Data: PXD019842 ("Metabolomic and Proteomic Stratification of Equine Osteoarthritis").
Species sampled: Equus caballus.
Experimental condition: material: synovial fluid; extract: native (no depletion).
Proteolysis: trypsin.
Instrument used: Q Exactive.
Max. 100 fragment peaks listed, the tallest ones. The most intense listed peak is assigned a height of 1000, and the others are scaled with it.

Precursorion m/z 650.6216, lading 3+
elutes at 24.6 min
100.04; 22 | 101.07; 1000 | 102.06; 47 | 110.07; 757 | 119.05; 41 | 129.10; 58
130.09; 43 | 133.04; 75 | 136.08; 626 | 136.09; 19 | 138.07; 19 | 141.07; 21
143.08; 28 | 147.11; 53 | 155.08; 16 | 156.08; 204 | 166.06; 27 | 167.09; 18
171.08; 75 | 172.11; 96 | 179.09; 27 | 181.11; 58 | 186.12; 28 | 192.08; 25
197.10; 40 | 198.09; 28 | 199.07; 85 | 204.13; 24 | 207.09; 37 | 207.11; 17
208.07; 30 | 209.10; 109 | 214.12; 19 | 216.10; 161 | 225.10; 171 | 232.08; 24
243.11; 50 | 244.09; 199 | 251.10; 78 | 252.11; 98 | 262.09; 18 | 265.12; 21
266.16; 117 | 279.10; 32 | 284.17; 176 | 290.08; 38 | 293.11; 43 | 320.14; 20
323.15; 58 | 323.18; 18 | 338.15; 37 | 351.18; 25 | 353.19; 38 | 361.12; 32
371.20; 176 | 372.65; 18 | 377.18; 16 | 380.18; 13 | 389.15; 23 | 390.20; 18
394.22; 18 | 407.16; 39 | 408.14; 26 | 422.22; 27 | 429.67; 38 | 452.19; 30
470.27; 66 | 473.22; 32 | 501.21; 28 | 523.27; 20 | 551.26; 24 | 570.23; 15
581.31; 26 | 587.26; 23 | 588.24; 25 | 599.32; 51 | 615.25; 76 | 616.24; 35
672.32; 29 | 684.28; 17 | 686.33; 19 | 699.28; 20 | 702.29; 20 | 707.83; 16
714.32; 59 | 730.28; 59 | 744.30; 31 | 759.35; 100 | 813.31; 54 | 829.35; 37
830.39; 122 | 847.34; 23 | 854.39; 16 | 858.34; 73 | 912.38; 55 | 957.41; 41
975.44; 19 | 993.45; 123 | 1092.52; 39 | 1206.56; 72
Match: (cam)-ADYEAHNVYAC(cam)EVSHK
Confidence in the match: fair, 65%
Alternatives: AD(cam)YEAHNVYAC(cam)EVSHK, speculative, 5%; something else, speculative, 30%
Same sequence; the site is what is uncertain.
Fragment annotation (first sequence):
y1: 147.11
y2: 284.17
y3: 371.20
y4: 470.27
y5: 599.32
y6: 759.35
y6++: 380.18
y7: 830.39
y8: 993.45
y9: 1092.52
y10: 1206.56
y11++: 672.32
y12++: 707.83
b2: 244.09
b3: 407.16
b6: 744.30
b6++: 372.65
b7: 858.34
b7++: 429.67
b8: 957.41
y1-H2O: 129.10
y1-NH3: 130.09
y2-H2O: 266.16
y3-H2O: 353.19
y5-H2O: 581.31
y8-H2O: 975.44
a1: 101.07
a2: 216.10
internal-AH-CO: 181.11
internal-NV-CO: 186.12
internal-SH-CO: 197.10
internal-SH-H2O: 207.09
internal-AH: 209.10
internal-NV: 214.12
internal-SH: 225.10
internal-AC(cam): 232.08
internal-DY-CO: 251.10
internal-HN: 252.11
internal-C(cam)E-CO: 262.09
internal-YE-CO: 265.12
internal-DY: 279.10
internal-C(cam)E: 290.08
internal-YE: 293.11
internal-EAH-H2O: 320.14
internal-AHN: 323.15
internal-EAH: 338.15
internal-HNV: 351.18
internal-AC(cam)E: 361.12
internal-NVY: 377.18
internal-C(cam)EV: 389.15
internal-DYE: 408.14
internal-AHNV: 422.22
internal-EAHN: 452.19
internal-YEAH: 501.21
imm(E): 102.06
imm(H): 110.07
imm(C(cam)): 133.04
imm(Y): 136.08